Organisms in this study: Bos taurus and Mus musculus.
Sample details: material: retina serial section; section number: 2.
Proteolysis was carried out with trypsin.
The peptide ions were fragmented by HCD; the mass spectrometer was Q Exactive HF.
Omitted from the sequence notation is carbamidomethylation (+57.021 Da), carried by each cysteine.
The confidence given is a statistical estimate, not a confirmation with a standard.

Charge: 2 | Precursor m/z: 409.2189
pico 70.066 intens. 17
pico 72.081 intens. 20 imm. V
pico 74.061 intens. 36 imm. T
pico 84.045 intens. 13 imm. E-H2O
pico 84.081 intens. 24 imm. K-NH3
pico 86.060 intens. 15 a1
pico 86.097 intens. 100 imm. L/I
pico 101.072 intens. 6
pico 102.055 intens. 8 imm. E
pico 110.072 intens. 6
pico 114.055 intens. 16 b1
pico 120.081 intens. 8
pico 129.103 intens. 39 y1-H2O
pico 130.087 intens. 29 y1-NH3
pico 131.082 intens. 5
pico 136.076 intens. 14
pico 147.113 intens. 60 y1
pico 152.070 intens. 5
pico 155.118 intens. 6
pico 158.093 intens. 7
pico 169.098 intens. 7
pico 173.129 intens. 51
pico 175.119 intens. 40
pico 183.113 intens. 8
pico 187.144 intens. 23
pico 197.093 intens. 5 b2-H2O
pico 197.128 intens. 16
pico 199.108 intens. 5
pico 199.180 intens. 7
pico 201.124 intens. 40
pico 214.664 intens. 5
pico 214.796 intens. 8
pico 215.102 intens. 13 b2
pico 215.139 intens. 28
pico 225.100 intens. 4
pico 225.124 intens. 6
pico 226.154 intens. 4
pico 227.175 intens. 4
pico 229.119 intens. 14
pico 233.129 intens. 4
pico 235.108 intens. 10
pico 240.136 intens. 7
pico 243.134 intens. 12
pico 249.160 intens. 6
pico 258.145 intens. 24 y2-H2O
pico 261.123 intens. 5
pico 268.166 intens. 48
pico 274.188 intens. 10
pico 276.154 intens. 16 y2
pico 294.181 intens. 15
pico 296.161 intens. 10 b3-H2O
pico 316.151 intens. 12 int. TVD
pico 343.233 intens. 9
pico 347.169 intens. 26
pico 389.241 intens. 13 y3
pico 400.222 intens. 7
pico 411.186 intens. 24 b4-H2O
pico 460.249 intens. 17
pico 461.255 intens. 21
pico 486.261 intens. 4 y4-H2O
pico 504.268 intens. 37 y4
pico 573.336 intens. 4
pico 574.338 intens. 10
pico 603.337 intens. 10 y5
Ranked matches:
  (ac)-ATVDLEK, probability 0.99
Modified residues: acetylation on the N-terminus; Molecular formula: C35H60N8O14; Theoretical neutral mass: 816.4229 Da; Explained intensity: 49%; Protein match: ATP-dependent 6-phosphofructokinase, liver type (Pfkl, P12382); Taxon: Mus musculus; Observed mass: 816.423 Da; Order taken from the database: none